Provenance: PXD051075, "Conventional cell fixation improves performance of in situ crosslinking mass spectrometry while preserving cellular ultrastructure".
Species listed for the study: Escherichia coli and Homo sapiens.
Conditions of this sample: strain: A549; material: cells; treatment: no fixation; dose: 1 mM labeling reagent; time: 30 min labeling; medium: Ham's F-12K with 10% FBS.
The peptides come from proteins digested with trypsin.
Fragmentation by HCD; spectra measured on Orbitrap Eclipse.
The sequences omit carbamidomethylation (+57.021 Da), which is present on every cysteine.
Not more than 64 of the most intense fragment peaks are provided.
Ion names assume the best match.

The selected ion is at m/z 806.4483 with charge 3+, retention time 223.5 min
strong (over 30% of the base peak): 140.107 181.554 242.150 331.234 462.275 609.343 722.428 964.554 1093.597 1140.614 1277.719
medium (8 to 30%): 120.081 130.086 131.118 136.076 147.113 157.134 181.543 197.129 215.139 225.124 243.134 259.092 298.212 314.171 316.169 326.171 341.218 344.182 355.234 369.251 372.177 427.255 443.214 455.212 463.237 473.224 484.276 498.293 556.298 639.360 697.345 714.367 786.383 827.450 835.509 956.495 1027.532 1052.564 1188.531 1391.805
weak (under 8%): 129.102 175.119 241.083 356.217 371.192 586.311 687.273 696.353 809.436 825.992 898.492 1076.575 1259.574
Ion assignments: 147.113 y1; 331.234 y2; 462.275 y3; 609.343 y4; 722.428 y5; 835.509 y6; 964.554 y7; 1093.597 y8; 1277.719 y9; 639.360 y9++; 242.150 b2; 355.234 b3; 484.276 b4; 714.367 b6; 827.450 b7; 956.495 b8; 1027.532 b9; 1140.614 b10; 129.102 y1-H2O; 130.086 y1-NH3; 1076.575 y8-NH3; 225.124 b2-NH3; 696.353 b6-H2O; 697.345 b6-NH3; 809.436 b7-H2O; 215.139 int LE-CO; 241.083 int EE-H2O; 243.134 int LE; 259.092 int EE; 298.212 int LK[+56.0262]; 314.171 int K[+56.0262]E; 316.169 int MK[+56.0262]; 326.171 int LET-H2O; 344.182 int LET; 356.217 int ELL; 369.251 int ALK[+56.0262]; 371.192 int QLE; 372.177 int EIE; 427.255 int LK[+56.0262]E; 443.214 int K[+56.0262]EE; 463.237 int FMK[+56.0262]; 473.224 int LETE; 498.293 int EALK[+56.0262]; 556.298 int LK[+56.0262]EE; 120.081 immonium F
Interpretation: LQLETEIEALK[+56.0262]EELLFMK[+56.0262]K
Confidence: 90%
Next best: -
Mods: propionylation on K11 and propionylation on K18 | Calculated monoisotopic mass: 2416.3175 Da | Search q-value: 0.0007 | From protein: Keratin, type I cytoskeletal 18 (KRT18, P05783) | Location: 197-215 | Protein's organism: Homo sapiens